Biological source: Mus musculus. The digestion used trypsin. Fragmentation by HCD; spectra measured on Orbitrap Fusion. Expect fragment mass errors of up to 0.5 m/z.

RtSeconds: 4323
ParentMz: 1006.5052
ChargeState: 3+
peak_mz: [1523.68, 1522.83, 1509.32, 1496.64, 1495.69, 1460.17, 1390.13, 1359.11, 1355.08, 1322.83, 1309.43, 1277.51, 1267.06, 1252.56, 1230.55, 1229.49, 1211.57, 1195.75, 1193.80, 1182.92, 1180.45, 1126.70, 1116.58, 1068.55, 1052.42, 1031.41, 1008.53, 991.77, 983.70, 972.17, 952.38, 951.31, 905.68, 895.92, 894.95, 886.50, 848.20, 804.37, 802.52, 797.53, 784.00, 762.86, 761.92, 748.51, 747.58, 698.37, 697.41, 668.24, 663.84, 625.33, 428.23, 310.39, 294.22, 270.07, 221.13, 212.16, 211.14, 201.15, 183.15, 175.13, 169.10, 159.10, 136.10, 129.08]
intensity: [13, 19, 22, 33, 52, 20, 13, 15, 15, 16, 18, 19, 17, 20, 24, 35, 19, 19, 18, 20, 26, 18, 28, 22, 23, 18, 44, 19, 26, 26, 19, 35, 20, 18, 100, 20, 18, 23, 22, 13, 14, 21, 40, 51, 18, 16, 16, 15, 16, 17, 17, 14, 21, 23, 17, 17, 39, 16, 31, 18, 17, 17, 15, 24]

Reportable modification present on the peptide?
None.

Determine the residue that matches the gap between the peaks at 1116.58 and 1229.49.
The distance between the peaks is 112.91, which fits the residue mass of leucine or isoleucine (L/I), 113.08.

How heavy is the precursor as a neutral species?
3016.494 Da, i.e. (m/z − 1.00728) × 3.

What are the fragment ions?
175.13 (y1); 804.37 (y7); 951.31 (y8); 1052.42 (y9); 1180.45 (y10); 1495.69 (y13); 748.51 (y13 2+); 894.95 (y16 2+); 1267.06 (y23 2+); 802.52 (b7); 1116.58 (b10); 1229.49 (b11); 663.84 (b12 2+); 1522.83 (b14); 761.92 (b14 2+); 983.70 (b18 2+); 1211.57 (b11-H2O); 952.38 (y8 isotope); 1230.55 (b11 isotope); 1496.64 (y13 isotope); 1523.68 (b14 isotope)

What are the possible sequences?
KDLQGMEGEKLPPVPFAQTFGTNLEDR
Est. probability: 0.99

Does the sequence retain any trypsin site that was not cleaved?
Missed cleavages: 2; C-terminal to K1 and K10.

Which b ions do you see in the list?
b7, b10, b11, b12, b14 and b18.

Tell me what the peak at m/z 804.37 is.
m/z 804.37 is labelled y7, which refers to the last 7 residues (GTNLEDR), charge 1+.

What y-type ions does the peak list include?
y1, y7, y8, y9, y10, y13, y16 and y23.